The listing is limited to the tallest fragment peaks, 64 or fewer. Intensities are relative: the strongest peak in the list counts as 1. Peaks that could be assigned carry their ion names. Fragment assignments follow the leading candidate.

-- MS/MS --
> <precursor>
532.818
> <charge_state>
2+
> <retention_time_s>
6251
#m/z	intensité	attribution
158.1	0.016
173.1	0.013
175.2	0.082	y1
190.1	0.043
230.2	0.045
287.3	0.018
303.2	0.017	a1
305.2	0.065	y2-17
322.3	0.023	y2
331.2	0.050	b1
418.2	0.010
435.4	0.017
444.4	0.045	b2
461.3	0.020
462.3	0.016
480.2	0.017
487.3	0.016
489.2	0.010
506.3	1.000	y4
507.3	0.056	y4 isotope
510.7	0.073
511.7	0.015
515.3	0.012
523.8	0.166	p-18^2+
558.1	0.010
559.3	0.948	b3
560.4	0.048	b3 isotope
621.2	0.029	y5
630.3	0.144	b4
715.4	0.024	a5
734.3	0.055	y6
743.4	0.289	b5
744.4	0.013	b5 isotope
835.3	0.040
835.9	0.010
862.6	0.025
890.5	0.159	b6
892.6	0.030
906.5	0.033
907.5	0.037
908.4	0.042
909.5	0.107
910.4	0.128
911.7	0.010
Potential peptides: {"[+229.1629]-TLDALFR": "99%"}
Theoretical neutral mass: 1063.6229 Da; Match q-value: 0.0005; Protein match: Enhancer of rudimentary (PAPYR_3460, A0ABQ8URT9); Location: 67-73; Organism: Paratrimastix pyriformis; Residues the ladder does not order: none

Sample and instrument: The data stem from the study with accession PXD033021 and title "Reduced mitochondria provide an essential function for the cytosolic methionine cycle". The sample material stems from Paratrimastix pyriformis. Recorded for this sample: material: cells; tmt channels: differential centrifugation subcellular fractions (LOPIT). Digestion enzyme: trypsin. Spectra were acquired by CID fragmentation; the instrument was Orbitrap Fusion. Fragment m/z values are accurate only to about 0.5.